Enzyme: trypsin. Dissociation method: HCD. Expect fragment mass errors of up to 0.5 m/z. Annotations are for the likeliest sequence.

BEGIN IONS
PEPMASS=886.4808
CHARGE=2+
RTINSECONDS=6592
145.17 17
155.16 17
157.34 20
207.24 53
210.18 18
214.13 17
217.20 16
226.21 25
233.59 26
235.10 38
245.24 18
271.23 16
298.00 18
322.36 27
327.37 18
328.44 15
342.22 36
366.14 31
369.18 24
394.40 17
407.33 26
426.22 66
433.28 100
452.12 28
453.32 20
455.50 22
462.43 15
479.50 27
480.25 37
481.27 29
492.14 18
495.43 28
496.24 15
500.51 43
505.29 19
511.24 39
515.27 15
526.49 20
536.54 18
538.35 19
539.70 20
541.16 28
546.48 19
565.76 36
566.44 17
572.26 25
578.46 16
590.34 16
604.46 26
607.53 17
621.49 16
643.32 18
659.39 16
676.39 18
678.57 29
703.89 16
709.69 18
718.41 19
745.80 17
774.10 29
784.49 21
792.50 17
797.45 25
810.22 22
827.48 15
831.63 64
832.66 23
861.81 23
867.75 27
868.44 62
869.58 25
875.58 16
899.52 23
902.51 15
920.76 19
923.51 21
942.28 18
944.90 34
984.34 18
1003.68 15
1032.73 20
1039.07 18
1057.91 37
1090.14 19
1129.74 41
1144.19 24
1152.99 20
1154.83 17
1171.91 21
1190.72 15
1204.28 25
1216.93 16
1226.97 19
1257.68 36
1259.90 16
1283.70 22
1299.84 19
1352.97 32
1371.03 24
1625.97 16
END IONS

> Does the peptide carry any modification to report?
No.

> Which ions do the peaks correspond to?
433.28 [y4+] | 546.48 [y5+] | 659.39 [y6+] | 831.63 [y8+] | 944.90 [y9+] | 1057.91 [y10+] | 1171.91 [y11+] | 1299.84 [y12+] | 1371.03 [y13+] | 1226.97 [b13+] | 1625.97 [b17+] | 1154.83 [y11-NH3+] | 155.16 [b2-H2O+] | 226.21 [b3-H2O+] | 455.50 [b6-H2O+] | 145.17 [a2+] | 832.66 [y8+ M+1]

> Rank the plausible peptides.
* TAAGTAQNLLGDILSQAK (0.99)

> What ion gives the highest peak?
Identity of m/z 433.28: y4+ - the last 4 residues (SQAK), charge 1+.

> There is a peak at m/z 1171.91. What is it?
Identity of m/z 1171.91: y11+ - the last 11 residues (NLLGDILSQAK), charge 1+.